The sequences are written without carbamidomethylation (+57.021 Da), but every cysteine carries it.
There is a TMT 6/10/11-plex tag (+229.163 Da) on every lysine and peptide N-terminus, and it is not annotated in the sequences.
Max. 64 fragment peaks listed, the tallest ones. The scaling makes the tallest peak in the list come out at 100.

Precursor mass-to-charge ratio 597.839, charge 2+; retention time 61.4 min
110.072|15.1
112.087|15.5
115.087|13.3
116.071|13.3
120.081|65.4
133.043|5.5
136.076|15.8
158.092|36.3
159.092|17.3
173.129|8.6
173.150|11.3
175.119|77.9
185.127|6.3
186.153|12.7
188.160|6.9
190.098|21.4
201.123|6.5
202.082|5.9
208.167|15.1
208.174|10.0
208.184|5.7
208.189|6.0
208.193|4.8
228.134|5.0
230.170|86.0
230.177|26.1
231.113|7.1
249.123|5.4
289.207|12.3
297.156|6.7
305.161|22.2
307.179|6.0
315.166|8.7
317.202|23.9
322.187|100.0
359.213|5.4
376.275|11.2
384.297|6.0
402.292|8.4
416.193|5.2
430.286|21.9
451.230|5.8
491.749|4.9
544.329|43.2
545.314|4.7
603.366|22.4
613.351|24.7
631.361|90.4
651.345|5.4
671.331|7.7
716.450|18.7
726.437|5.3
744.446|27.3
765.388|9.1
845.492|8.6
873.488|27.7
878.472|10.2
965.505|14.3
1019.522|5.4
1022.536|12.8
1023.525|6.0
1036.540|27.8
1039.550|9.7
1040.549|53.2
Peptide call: SLNSIEFR (0.99)
PTMs: only the fixed ones
Explained intensity: 67%
Bond coverage: 7 of 7
Source protein: DNA-dependent protein kinase catalytic subunit (PRKDC, P78527)
Peak labels:
| m/z | ion |
|---|---|
| 175.119 | y1 |
| 322.187 | y2 |
| 451.230 | y3 |
| 651.345 | y5 |
| 765.388 | y6 |
| 878.472 | y7 |
| 317.202 | b1 |
| 430.286 | b2 |
| 544.329 | b3 |
| 631.361 | b4 |
| 744.446 | b5 |
| 873.488 | b6 |
| 158.092 | y1-NH3 |
| 305.161 | y2-NH3 |
| 613.351 | b4-H2O |
| 726.437 | b5-H2O |
| 289.207 | a1 |
| 402.292 | a2 |
| 603.366 | a4 |
| 716.450 | a5 |
| 845.492 | a6 |
| 173.129 | int SI-CO |
| 201.123 | int SI |
| 202.082 | int NS |
| 228.134 | int LN |
| 297.156 | int LNS-H2O |
| 315.166 | int LNS |
| 112.087 | Imm-R-NH3 |
| 120.081 | Imm-F |
| 230.170 | intact tag |

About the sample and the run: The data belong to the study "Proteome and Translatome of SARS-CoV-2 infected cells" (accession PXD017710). organism=Homo sapiens. Recorded for this sample: run type: fraction series; material: cells; fraction: 4. Peptides were produced with trypsin as the protease. Which instrument and fragmentation? Q Exactive HF and HCD.